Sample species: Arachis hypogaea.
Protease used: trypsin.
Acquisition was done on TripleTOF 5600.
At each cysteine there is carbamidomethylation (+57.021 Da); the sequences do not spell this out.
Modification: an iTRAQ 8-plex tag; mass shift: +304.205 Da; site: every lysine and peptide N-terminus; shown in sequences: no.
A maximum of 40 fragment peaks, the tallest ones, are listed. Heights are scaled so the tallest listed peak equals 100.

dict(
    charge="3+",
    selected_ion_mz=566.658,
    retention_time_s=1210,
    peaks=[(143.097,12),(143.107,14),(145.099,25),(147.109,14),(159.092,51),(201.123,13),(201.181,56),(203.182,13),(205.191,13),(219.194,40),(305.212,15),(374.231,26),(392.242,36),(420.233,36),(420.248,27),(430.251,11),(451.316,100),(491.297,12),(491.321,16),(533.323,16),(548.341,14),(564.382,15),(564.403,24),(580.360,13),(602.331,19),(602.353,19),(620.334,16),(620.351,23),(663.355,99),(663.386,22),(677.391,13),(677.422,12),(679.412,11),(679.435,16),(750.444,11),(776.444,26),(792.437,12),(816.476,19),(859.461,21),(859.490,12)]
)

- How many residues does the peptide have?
  Length: 11 residues.

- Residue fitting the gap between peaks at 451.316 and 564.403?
  Difference 113.087, in line with leucine or isoleucine (L/I) (residue mass 113.084).

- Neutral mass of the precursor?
  Mass (neutral) 1696.952 Da, computed as (m/z − 1.00728) × 3.

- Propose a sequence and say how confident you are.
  {"SVGDLTAADLK": "99%"}

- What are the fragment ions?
  305.212	tag ion
392.242	b1
451.316	y1
491.321	b2
548.341	b3
564.403	y2
663.355	b4
679.435	y3
750.444	y4
776.444	b5
859.490	b6-H2O

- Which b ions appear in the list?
  b1, b2, b3, b4 and b5.

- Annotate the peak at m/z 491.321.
  Peak m/z 491.321 -> b2: the first 2 residues (SV), charge 1+.